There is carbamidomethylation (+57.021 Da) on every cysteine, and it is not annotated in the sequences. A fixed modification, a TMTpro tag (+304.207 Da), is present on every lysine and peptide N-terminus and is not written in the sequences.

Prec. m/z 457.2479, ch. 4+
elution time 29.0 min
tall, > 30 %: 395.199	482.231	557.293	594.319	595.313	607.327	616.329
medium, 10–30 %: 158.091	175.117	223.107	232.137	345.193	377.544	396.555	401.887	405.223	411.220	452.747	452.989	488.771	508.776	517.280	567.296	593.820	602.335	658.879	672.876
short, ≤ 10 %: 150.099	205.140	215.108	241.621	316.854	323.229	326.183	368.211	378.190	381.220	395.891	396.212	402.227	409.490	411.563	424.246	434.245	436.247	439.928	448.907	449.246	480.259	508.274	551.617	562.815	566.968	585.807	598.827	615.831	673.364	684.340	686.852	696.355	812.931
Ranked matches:
1. RRTEEGPTLSYGR (99%)
PTMs: only the fixed ones; Elemental formula: C71[13C]7H129N23[15N]2O25; Precursor error: -7.8 ppm; Intensity explained: 63%; Neutral mass: 1824.962 Da; Order not fixed by the main ion series: R1-E4
Ions assigned:
158.091 → y1-NH3
175.117 → y1
215.108 → y2-NH3
232.137 → y2
241.621 → y4 2+
326.183 → b5 3+
345.193 → b6 3+
377.544 → b7 3+
395.199 → y3
411.220 → b8 3+
424.246 → b4 2+
452.747 → precursor-H2O 4+
452.989 → precursor-NH3 4+
480.259 → b5-NH3 2+
482.231 → y4
488.771 → b5 2+
508.274 → b6-H2O 2+
508.776 → b6-NH3 2+
517.280 → b6 2+
557.293 → b7-NH3 2+
595.313 → y5
607.327 → b8-H2O 2+
616.329 → b8 2+
672.876 → b9 2+
696.355 → y6

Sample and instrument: The study covers Homo sapiens and Bos taurus. Recorded for this sample: strain: Expi293; material: cell line tryptic peptides; treatment: Tris quench. enzyme=trypsin. MS2 spectra: HCD, acquired on Orbitrap Ascend.